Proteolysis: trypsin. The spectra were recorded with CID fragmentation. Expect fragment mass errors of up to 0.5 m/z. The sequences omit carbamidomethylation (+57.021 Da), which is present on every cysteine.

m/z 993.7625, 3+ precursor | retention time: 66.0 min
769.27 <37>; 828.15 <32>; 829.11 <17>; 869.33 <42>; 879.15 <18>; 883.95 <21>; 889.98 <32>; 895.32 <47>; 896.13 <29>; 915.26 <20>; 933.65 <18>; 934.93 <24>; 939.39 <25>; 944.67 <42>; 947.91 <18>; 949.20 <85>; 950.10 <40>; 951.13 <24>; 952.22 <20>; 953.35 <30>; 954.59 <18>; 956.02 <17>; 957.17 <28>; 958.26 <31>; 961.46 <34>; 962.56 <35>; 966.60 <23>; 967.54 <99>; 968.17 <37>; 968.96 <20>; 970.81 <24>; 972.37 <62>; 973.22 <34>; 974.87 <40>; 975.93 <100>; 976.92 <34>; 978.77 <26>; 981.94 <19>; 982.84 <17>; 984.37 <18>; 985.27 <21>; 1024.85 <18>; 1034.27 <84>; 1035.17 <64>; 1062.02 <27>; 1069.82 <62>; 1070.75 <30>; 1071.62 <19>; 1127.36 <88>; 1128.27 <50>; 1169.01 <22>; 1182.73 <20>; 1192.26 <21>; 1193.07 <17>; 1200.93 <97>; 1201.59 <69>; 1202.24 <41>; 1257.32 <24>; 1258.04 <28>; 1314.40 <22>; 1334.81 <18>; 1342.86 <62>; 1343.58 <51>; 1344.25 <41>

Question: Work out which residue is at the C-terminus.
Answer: R, that is, arginine.

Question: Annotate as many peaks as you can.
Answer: y8 = 828.15, y14^2 = 769.27, y16^2 = 869.33, y20^2 = 1069.82, y21^2 = 1127.36, y22^2 = 1200.93, y23^2 = 1258.04, y8 13C = 829.11

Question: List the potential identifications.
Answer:
1. FFGNLM[+15.9949]DAGLCSICGEESFGTGSDHVR (prob. 0.99)

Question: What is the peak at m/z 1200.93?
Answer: m/z 1200.93 = y22^2; the last 22 residues (MDAGLCSICGEESFGTGSDHVR), charge 2+.

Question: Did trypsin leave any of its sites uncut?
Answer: Zero missed sites.

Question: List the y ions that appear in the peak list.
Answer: y8, y14, y16, y20, y21, y22 and y23.